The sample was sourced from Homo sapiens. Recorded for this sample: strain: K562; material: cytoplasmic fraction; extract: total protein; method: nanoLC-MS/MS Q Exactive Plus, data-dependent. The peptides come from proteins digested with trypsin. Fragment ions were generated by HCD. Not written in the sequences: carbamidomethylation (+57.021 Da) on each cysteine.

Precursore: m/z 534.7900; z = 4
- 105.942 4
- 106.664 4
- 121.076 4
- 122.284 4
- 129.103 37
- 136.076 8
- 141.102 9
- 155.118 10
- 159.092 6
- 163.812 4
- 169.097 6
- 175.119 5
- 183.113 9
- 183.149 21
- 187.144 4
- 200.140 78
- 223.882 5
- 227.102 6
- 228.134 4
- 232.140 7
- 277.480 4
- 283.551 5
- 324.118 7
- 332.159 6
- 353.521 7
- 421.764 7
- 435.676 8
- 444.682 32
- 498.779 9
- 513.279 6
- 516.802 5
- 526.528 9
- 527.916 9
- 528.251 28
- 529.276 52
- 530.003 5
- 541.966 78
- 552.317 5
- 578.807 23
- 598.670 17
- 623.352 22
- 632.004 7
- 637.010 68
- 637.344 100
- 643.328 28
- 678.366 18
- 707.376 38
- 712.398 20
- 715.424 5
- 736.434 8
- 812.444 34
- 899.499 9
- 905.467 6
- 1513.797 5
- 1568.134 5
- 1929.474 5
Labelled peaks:
175.119 y1
232.140 y2
529.276 y9^2
578.807 y10^2
643.328 y11^2
707.376 y12^2
812.444 y14^2
541.966 y14^3
598.670 y16^3
637.010 y17^3
228.134 b2
200.140 a2
513.279 internal LERN
637.344 y17^3 isotope
Leading candidate: NLN(+0.98)GLPIKEVPSLERNEGR (prob. 98%)
Elemental formula: C91H154N28O31
Share of listed intensity explained: 57%
Source protein: Disks large-associated protein 5 (DLGAP5, Q15398)
Protein positions: 404-422
Observed mass: 2135.131 Da